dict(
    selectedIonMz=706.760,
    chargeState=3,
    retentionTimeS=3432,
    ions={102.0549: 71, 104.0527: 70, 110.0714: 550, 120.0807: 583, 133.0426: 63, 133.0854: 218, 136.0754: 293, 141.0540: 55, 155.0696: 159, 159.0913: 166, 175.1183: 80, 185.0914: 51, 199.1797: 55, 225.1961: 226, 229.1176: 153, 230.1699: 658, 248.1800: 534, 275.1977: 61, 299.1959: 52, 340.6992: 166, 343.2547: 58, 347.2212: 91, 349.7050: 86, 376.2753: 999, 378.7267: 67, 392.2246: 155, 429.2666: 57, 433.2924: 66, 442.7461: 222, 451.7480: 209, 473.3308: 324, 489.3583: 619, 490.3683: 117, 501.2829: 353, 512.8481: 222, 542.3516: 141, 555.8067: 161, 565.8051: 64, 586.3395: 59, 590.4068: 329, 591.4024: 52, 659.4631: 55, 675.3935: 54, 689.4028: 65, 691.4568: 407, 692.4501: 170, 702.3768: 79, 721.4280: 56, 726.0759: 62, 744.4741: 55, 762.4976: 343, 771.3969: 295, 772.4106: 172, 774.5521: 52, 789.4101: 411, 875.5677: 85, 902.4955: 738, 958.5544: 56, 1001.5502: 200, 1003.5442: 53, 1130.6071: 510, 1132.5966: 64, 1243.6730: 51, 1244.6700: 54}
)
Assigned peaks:
  102.0549 immonium E
  133.0426 immonium C(cam)
  229.1176 VE internal
  230.1699 intact tag
  376.2753 y1
  429.2666 b2
  489.3583 y2
  542.3516 b3
  590.4068 y3
  691.4568 y4
  702.3768 b4
  744.4741 y5-18
  762.4976 y5
  771.3969 b5-18
  789.4101 b5
  875.5677 y6
  902.4955 b6
  1001.5502 b7
  1130.6071 b8
  1243.6730 b9
  1244.6700 b9+i
Leading candidate: [+229.1629]-AQIC[+57.0215]SLVELLATTLK[+229.1629]
Confidence: 0.99
Other possibilities: none close
Modifications: a TMT 6/10/11-plex tag on the N-terminus, carbamidomethylation on C4 and a TMT 6/10/11-plex tag on K15
Elemental formula: C89[13C]8H170N20[15N]2O27S
Matched intensity: 49%
Bonds covered: 13 of 14
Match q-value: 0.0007
Observed mass: 2117.258 Da
Order taken from the database: A1-Q2

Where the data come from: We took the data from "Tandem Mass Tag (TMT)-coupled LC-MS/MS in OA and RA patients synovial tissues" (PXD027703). The biological source of the sample is Homo sapiens. Sample details: run type: fraction series; material: synovial tissue; mixed groups: rheumatoid arthritis pools and osteoarthritis pools; extract: high pH reversed-phase peptide fraction. Digestion of the proteins employed trypsin. Data were collected with HCD fragmentation on Q Exactive.